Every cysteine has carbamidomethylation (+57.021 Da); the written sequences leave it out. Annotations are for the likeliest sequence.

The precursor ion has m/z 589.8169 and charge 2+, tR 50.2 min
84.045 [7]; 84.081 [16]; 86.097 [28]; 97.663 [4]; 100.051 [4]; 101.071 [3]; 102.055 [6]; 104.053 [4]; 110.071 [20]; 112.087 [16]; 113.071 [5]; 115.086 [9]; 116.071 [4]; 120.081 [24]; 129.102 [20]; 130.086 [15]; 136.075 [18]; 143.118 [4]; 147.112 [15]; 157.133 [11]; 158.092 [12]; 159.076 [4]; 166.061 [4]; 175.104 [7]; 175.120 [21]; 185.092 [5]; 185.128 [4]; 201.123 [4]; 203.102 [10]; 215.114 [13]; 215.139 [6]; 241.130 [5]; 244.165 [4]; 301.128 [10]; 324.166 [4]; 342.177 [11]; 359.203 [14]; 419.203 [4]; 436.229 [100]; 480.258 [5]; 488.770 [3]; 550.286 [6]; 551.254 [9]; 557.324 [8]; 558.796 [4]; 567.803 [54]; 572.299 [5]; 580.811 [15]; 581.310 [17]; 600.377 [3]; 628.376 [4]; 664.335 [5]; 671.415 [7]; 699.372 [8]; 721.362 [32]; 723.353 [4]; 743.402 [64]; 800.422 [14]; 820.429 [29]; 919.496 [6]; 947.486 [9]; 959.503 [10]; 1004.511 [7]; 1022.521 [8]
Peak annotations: y1 +R 175.120, y4 +GFG 436.229, y5 +N(deam) 551.254, y6 +I 664.335, y7 +G 721.362, y8 +V 820.429, y9(2+) +R 488.770, b2 +TT 203.102, b3 +R 359.203, b6 +VGI 628.376, b7 +N(deam) 743.402, b8 +G 800.422, b9 +F 947.486, b10 +G 1004.511, y1-17 158.092, y2-17 215.114, y4-17 419.203, y9-17 959.503, y9-17(2+) 480.258, b2-18 185.092, b3-17 342.177, a2 175.104, a6 600.377, a9 919.496, p-18(2+) 580.811, imm. L/I 86.097, imm. R-17 112.087, imm. F 120.081, p-18(2+) M+1 581.310
Rank 1: TTRVGIN(deam)GFGR
Confidence in the match: 0.99
Modifications: deamidation on N7
Formula: C50H83N17O16
Theoretical neutral mass: 1177.6204 Da
Precursor error: -1.0 ppm
Backbone bonds with an ion: 9 of 10
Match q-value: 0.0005
Measured neutral mass: 1177.619 Da
Order not fixed by the main ion series: none

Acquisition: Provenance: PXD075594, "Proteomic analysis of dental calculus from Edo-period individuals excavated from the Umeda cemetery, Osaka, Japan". Experimental condition: organism: Homo sapiens; material: dental calculus (archaeological). Digest: trypsin. These are HCD spectra acquired on Q Exactive Plus.